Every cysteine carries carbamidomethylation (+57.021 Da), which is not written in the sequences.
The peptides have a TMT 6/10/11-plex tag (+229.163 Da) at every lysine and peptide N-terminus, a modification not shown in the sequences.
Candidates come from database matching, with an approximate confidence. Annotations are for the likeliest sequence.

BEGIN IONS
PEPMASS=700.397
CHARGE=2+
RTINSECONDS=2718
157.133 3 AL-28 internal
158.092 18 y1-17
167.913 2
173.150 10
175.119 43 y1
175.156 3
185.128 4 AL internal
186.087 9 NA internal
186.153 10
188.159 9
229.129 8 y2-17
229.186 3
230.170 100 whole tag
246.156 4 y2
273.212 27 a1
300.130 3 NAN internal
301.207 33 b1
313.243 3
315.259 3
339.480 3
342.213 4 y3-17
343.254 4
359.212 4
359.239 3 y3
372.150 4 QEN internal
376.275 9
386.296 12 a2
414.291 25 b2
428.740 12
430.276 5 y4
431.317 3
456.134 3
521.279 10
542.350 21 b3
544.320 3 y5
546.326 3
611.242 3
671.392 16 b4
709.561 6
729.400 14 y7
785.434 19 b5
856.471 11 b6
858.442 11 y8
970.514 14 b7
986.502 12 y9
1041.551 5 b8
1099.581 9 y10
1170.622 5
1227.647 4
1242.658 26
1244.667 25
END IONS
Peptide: AIQENANALAR, very high, 99%
Mods: only the fixed ones; Theoretical neutral mass: 1398.7782 Da; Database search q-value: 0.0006; Organism: Mus musculus; Precursor neutral mass: 1398.779 Da; Cleavage: one end was not made by the enzyme; Residues whose order the peaks leave open: none

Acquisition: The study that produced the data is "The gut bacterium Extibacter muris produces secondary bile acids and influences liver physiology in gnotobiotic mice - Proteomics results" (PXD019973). The sample originates from Mus musculus. Conditions of this sample: material: liver. Digested with trypsin. Tandem mass spectra were obtained on Q Exactive HF.